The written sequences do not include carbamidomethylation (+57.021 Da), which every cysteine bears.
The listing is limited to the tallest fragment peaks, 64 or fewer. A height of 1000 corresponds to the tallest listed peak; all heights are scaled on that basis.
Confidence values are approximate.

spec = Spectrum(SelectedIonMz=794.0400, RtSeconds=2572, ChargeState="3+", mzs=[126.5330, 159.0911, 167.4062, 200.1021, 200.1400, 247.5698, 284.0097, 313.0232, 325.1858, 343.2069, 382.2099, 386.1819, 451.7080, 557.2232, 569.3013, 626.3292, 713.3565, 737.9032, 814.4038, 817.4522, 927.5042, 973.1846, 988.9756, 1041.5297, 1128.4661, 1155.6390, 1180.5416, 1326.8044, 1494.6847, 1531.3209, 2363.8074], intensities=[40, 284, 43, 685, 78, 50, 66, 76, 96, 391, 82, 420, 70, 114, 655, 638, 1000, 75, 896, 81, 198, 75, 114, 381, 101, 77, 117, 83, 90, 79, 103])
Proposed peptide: AQWPQ[+0.9840]SEDEGPLNLTSGPEPAR - 70%; or AQWPQSEDEGPLNLTSGPEPAR at M+1 - 15%
Protein match: Protein Wiz (WIZ, O95785)
Position in protein: 1020-1041
Measured neutral mass: 2379.098 Da
Peak labels under the best match: 713.3565 is y7, 814.4038 is y8, 200.1021 is b2, 569.3013 is y5, 626.3292 is y6, 386.1819 is b3, 343.2069 is y3, 1041.5297 is y10, 159.0911 is imm(W), 988.9756 is y19-H2O(2+), 325.1858 is int PLN, 382.2099 is int GPLN

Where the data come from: The sample analysed here came from Homo sapiens. Proteins were proteolysed with trypsin. Dissociation method: HCD.